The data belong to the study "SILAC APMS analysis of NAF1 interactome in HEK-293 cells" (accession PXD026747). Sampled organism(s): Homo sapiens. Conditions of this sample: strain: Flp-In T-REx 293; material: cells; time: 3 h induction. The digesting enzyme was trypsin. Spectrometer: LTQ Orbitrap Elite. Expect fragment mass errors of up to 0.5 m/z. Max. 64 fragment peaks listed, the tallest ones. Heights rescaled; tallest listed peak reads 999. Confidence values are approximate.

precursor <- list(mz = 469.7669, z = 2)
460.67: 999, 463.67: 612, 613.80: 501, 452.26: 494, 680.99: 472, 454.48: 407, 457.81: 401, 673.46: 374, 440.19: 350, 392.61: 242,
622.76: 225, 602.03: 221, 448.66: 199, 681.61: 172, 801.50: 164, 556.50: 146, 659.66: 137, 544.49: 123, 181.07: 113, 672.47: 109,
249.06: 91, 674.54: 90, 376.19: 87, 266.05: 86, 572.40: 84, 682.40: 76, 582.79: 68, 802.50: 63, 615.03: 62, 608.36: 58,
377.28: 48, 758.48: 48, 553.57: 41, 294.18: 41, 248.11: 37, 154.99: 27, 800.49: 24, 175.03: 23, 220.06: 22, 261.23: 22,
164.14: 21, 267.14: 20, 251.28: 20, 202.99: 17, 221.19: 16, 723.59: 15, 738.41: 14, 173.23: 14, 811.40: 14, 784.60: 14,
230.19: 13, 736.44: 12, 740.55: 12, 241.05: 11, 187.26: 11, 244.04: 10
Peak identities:
y1-NH3 164.14
y1 181.07
b2-H2O 248.11
b2-NH3 249.06
b2 266.05
y2 294.18
precursor-H2O++ 460.67
y4 544.49
y5 673.46
y5 M+1 674.54
b6 758.48
y6 801.50
y6 M+1 802.50
First choice: HQEHILR[+6.0201]
Estimated probability: 0.98
PTMs: a heavy SILAC label on R7 | Chemical formula: C34[13C]6H65N15O11 | Matched intensity: 29% | Bond coverage: 5 of 6 | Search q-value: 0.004 | From protein: Transcription intermediary factor 1-beta (TRIM28, Q13263) | Location: 341-347 | Taxon: Homo sapiens | Observed mass: 937.519 Da | Order not fixed by the main ion series: H4-I5